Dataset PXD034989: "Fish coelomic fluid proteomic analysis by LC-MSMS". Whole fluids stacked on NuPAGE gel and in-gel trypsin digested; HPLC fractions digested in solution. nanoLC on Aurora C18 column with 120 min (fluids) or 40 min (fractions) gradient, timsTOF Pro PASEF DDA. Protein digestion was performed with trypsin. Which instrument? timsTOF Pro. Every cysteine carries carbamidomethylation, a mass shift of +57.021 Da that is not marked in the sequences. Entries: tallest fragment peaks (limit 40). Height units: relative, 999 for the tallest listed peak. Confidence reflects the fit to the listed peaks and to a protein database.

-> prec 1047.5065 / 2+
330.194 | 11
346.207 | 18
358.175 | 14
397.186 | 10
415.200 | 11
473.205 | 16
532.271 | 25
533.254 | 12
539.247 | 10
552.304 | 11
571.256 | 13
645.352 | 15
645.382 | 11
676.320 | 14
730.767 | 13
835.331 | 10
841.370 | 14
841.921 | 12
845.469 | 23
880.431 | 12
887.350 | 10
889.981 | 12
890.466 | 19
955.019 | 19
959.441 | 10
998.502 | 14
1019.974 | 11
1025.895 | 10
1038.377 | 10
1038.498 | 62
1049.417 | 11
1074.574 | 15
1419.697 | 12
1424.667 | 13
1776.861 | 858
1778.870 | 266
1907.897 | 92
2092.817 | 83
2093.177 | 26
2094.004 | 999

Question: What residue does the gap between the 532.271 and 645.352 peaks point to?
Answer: The two peaks differ by 113.081; this matches leucine or isoleucine (L/I), residue mass 113.084.

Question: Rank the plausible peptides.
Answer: VSMPPYDTETQSLIDAAQK - near certain

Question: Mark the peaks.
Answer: 346.207: y3+ | 358.175: internal PPY | 397.186: b4-H2O+ | 415.200: b4+ | 532.271: y5+ | 645.352: y6+ | 845.469: y8+ | 1038.498: precursor-H2O++ | 1074.574: y10+ | 1419.697: y13+ | 1776.861: y16+ | 1907.897: y17+ | 2094.004: precursor+

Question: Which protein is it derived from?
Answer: Glucosidase 2 subunit beta (GSONMT00050048001, A0A060YD97, Oncorhynchus mykiss), residues 364 to 382; it is shared, with other genes numbering 3.

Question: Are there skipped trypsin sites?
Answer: Zero missed sites.